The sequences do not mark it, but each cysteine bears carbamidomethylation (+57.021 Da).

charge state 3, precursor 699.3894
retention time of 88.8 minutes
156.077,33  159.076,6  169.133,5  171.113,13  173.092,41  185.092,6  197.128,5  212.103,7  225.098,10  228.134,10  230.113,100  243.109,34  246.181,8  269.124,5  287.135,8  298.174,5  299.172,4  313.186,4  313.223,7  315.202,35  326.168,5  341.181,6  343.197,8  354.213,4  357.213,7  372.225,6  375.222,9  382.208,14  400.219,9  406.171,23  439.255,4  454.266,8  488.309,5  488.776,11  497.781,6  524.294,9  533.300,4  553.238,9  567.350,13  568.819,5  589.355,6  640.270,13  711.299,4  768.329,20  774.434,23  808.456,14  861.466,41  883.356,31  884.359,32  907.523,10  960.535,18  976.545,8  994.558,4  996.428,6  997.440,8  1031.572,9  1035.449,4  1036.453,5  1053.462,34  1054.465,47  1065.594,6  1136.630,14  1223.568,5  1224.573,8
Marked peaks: 246.181 (y2+) | 375.222 (y3+) | 488.309 (y4+) | 589.355 (y5+) | 774.434 (y7+) | 861.466 (y8+) | 960.535 (y9+) | 1031.572 (y10+) | 454.266 (b4+) | 567.350 (b5+) | 808.456 (b8+) | 907.523 (b9+) | 994.558 (b10+) | 497.781 (b10++) | 1065.594 (b11+) | 533.300 (b11++) | 1136.630 (b12+) | 568.819 (b12++) | 357.213 (y3-H2O+) | 976.545 (b10-H2O+) | 488.776 (b10-H2O++) | 524.294 (b11-H2O++) | 212.103 (int(SAA-H2O)) | 230.113 (int(SAA)) | 269.124 (int(GQT-H2O)) | 287.135 (int(GQT)) | 298.174 (int(LPS)) | 326.168 (int(PVE)) | 341.181 (int(PSGV)) | 343.197 (int(QTI)) | 400.219 (int(GQTI)) | 439.255 (int(PVEL))
First choice: KPVELPSGVSAAVSGQTIEVK (confident)
PTMs: none
Molecular formula: C92H158N24O31
Precursor mass error: -2.9 ppm
Intensity explained: 45%
Bonds covered: 13 of 20
From protein: Large ribosomal subunit protein uL6 (rplF, Q5LW43)
Residues: 7-27
Protein's organism: Ruegeria pomeroyi
Observed mass: 2095.146 Da
Residues whose order the peaks leave open: K1-E4, P6-G8, G15-Q16, V20-K21

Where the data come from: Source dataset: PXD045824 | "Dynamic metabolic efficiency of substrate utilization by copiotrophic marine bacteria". The study covers Alteromonas macleodii and Ruegeria pomeroyi DSS-3. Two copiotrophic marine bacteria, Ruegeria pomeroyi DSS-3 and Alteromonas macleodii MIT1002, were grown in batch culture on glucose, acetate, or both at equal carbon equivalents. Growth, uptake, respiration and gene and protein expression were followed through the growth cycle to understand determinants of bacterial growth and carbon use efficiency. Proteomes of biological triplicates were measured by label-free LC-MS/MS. The sample: strain: DSS-3; material: cells; medium: acetate. The peptides result from digestion with trypsin. Source instrument: Orbitrap Fusion.